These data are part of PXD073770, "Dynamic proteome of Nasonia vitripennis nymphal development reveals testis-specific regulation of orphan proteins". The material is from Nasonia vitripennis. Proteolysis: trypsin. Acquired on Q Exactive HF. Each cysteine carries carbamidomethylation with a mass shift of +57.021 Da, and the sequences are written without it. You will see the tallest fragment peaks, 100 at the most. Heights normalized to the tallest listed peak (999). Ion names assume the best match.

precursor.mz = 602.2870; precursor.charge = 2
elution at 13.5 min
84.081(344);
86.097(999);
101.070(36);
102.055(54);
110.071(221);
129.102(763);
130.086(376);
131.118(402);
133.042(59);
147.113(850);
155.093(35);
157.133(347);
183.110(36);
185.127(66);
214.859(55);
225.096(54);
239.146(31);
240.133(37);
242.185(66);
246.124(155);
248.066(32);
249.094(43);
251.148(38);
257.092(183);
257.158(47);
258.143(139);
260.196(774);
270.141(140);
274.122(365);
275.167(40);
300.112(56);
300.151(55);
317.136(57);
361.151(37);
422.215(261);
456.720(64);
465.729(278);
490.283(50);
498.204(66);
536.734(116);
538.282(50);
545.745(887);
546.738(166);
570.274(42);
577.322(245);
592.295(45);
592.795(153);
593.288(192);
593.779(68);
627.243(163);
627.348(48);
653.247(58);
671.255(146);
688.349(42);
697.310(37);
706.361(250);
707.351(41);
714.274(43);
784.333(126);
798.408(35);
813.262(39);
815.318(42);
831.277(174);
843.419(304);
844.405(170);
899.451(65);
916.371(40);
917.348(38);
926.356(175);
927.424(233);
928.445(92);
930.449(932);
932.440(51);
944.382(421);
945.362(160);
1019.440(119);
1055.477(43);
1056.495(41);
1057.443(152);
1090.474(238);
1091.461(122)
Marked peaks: 147.11 is y1; 260.20 is y2; 490.28 is y4; 577.32 is y5; 706.36 is y6; 843.42 is y7; 422.22 is y7++; 930.45 is y8; 465.73 is y8++; 1090.47 is y9; 545.75 is y9++; 274.12 is b2; 361.15 is b3; 498.20 is b4; 714.27 is b6; 944.38 is b8; 1057.44 is b9; 129.10 is y1-H2O; 130.09 is y1-NH3; 242.19 is y2-H2O; 688.35 is y6-H2O; 456.72 is y8-H2O++; 536.73 is y9-H2O++; 926.36 is b8-H2O; 246.12 is a2; 593.29 is p-H2O++; 593.78 is p-NH3++; 225.10 is int(SH); 84.08 is imm. K-NH3; 86.10 is imm. L/I; 102.06 is imm. E; 110.07 is imm. H; 133.04 is imm. C(cam)
Sequences that fit:
#1 ICSHESTELK	confident
Modifications: only the fixed ones | Formula: C49H82N14O19S | Calculated mass: 1202.5601 Da | Mass error: -0.6 ppm | Intensity explained: 69% | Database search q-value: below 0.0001 | Source protein: S-formylglutathione hydrolase (A0A7M7Q0H1) | Order not fixed by the main ion series: T7-E8